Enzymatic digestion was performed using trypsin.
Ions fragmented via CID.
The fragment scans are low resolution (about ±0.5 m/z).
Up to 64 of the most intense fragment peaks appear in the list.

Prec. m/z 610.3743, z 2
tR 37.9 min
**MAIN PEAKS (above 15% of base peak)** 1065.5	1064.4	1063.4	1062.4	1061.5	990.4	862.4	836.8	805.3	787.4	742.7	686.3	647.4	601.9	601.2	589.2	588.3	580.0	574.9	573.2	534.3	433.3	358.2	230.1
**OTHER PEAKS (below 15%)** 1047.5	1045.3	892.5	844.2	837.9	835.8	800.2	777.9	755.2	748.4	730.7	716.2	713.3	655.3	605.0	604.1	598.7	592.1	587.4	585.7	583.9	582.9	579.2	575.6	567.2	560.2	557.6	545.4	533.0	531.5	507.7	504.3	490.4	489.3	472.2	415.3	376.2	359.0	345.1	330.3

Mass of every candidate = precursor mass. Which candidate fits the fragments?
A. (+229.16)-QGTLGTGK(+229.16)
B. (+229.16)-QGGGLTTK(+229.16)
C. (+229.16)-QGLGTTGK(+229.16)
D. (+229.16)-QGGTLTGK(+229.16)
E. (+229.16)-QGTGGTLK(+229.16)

Answer: D

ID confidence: 0.99
Fragment assignments: 330.3 [a1] | 358.2 [b1] | 359.0 [b1 13C] | 376.2 [y1] | 415.3 [b2] | 433.3 [y2] | 472.2 [b3] | 534.3 [y3] | 573.2 [b4] | 601.2 [precursor-18^2+] | 647.4 [y4] | 686.3 [b5] | 748.4 [y5] | 787.4 [b6] | 805.3 [y6] | 862.4 [y7]